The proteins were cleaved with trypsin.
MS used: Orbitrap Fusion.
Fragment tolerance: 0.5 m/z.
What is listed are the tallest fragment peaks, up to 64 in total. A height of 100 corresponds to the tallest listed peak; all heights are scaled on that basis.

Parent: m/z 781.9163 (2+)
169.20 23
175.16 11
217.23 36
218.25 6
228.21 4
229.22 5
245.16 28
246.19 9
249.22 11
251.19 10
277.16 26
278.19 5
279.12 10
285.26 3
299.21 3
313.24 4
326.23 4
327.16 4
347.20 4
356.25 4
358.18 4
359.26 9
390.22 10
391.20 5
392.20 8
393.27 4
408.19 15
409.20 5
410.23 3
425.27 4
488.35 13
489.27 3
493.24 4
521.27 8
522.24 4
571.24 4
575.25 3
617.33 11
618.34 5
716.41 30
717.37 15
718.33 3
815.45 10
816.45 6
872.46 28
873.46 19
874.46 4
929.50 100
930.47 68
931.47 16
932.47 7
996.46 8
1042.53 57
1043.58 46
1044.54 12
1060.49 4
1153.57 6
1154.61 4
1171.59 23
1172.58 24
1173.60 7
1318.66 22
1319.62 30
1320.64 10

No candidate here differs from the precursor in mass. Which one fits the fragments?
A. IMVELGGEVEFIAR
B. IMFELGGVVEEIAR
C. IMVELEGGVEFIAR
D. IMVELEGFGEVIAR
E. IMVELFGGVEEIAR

Candidate B. For the b and y ions, the match counts are 6 for A, 17 for B, 6 for C, 6 for D and 9 for E.

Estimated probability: 99%
Fragment ions:
y9: 929.50
y9 13C: 930.47
y10: 1042.53
y10 13C: 1043.58
a2: 217.23
y6: 716.41
y8: 872.46
b2: 245.16
y11: 1171.59
y12: 1318.66
y8 13C: 873.46
y7²⁺: 408.19
y6 13C: 717.37
y4: 488.35
y5: 617.33
y1: 175.16
y7: 815.45
y3: 359.26
y2: 246.19
b4: 521.27
b3: 392.20
y7 13C: 816.45
y11-H2O: 1153.57
y5 13C: 618.34
y2-NH3: 229.22
y2-H2O: 228.21
a4: 493.24
y4 13C: 489.27